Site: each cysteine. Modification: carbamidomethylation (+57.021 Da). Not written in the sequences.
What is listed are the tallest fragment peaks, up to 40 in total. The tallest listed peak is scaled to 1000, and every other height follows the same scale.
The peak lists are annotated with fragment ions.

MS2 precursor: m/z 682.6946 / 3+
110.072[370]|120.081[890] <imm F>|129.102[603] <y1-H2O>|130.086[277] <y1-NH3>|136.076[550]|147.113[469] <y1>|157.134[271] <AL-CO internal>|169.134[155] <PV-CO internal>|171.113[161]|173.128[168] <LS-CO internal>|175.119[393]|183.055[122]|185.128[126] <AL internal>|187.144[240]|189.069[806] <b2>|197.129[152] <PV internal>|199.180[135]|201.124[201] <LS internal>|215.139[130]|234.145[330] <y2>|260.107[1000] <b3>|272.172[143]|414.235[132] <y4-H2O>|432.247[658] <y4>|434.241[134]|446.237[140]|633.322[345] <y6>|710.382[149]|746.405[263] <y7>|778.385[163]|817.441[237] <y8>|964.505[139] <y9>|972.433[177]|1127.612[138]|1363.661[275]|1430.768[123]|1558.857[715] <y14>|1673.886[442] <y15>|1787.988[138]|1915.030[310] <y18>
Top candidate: MGALN(deam)ERPVIFALSNPTSK
Conf.: highly likely
Competing matches: none
Theoretical neutral mass: 2045.0616 Da
Intensity explained: 70%
Neutral mass: 2045.062 Da
Order not fixed by the main ion series: E6-I10, S14-N15, P16-T17

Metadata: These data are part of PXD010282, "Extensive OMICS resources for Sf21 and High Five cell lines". The study's record names Spodoptera frugiperda and Trichoplusia ni. Experimental condition: strain: Sf21; material: cells; extract: tryptic peptides, high pH reversed-phase prefractionated; method: MaxQuant Andromeda peak list, HCD FTMS. The enzyme used for digestion was trypsin. Processing: isotope clusters collapsed and converted to charge 1; other peaks left as measured.